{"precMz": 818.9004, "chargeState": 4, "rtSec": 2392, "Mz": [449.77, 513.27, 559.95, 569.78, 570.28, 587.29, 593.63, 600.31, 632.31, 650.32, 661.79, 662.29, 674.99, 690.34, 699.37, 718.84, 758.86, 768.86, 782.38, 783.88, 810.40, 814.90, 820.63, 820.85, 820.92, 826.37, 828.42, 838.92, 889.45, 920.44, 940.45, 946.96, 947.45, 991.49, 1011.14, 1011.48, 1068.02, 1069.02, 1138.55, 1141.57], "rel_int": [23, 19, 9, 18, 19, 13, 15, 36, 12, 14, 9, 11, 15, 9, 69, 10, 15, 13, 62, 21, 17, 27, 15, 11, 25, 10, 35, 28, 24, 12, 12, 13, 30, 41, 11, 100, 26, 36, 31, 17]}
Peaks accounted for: 513.27 -> y5; 569.78 -> y10(2+); 570.28 -> y10(2+)+i; 600.31 -> y6; 632.31 -> y17(3+); 699.37 -> y7; 782.38 -> b14(2+); 810.40 -> y8-H2O; 828.42 -> y8; 838.92 -> b15(2+); 889.45 -> b16(2+); 946.96 -> b17(2+); 991.49 -> y9; 1011.14 -> y27(3+); 1011.48 -> b18(2+); 1068.02 -> b19(2+); 1138.55 -> y10; 1141.57 -> b20(2+)
Interpretation: KLPNVELMHNDSGQITDEIFYEVSAGHTK, probability 0.90
Elemental formula: C143H222N38O48S
Monoisotopic mass: 3271.5819 Da
Precursor error: -2.9 ppm
Bond coverage: 13 of 28
Neutral mass: 3271.572 Da

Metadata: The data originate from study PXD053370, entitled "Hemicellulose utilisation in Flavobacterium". In terms of species, the sample is from Flavobacterium sp. F52. Conditions of this sample: strain: DSM2064 (UW101); material: whole cells; medium: minimal A medium with xyloglucan. Proteins were proteolysed with trypsin. The instrument was Orbitrap Fusion.